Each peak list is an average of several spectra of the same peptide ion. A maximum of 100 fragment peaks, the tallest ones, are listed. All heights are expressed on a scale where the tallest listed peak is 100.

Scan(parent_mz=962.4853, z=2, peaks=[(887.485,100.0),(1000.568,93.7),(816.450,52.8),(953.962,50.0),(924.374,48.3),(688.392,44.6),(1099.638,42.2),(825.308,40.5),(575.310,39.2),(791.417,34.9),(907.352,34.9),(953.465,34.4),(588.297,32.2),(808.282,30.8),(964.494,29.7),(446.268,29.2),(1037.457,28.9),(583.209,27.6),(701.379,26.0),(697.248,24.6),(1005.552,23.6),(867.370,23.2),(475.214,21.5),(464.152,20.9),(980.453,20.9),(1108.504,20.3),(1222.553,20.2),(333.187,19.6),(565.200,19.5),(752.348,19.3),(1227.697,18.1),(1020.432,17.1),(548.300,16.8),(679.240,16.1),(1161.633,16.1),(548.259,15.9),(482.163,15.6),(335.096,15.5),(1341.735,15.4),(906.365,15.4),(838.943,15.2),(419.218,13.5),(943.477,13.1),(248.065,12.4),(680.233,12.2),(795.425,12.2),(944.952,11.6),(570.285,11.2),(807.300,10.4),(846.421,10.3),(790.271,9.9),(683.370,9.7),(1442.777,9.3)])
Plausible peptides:
  SC[Carbamidomethyl]SFTNQVIAQLELWK (prob. 99%)
Calculated mass: 1922.9560 Da; Order taken from the database: S1-C2, W15-K16
Annotation:
248.065,b2
333.187,y2
335.096,b3
446.268,y3
464.152,b4-H2O
482.163,b4
565.200,b5-H2O
575.310,y4
583.209,b5
679.240,b6-H2O
680.233,b6-H2O 13C
688.392,y5
697.248,b6
795.425,y13^2
807.300,b7-H2O
808.282,b7-NH3
816.450,y6
825.308,b7
838.943,y14^2
887.485,y7
906.365,b8-H2O
907.352,b8-NH3
924.374,b8
953.465,prec-H2O^2
953.962,prec-NH3^2
1000.568,y8
1020.432,b9-NH3
1037.457,b9
1099.638,y9
1227.697,y10
1341.735,y11
1442.777,y12

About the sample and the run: The biological material was derived from Zea mays. The fragments were produced by CID.